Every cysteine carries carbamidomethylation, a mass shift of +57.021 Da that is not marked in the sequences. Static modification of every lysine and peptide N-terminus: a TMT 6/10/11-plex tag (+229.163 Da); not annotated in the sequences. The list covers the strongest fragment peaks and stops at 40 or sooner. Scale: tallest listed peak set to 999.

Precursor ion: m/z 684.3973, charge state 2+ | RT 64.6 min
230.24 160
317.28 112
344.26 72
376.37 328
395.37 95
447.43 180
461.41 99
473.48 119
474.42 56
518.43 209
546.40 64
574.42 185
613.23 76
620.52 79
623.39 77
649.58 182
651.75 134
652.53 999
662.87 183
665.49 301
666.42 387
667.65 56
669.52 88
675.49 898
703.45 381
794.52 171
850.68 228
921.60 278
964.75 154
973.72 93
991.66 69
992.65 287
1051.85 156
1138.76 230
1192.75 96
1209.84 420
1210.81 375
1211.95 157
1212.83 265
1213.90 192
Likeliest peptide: SSGLEFAAK
Posterior probability: 0.99
Modified residues: only the fixed ones; Precursor error: -4.5 ppm; Intensity explained: 46%; Backbone bonds with an ion: 8 of 8; Measured neutral mass: 1366.780 Da; Order not fixed by the main ion series: none
Fragment annotation: b1 (317.28); y1 or a2 (376.37); y2 (447.43); b3 (461.41); y3 (518.43); a4 (546.40); b4 (574.42); y4 (665.49); precursor-H2O²⁺ (675.49); b5 (703.45); y5 (794.52); b6 (850.68); b7 (921.60); y7 (964.75); b8 (992.65); y8 (1051.85)

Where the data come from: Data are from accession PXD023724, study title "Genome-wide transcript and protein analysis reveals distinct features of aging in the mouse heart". Source organism: Mus musculus. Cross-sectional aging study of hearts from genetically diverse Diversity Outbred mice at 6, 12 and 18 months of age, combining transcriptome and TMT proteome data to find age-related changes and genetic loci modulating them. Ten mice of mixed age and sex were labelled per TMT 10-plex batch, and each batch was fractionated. Recorded for this sample: strain: Diversity Outbred; material: heart; mixed in run: 10 mice of ages 6, 12 and 18 months, both sexes. Digested with trypsin. Spectra from Orbitrap Fusion, fragmentation method CID. Fragments were measured at unit resolution, so match them within 0.5 m/z.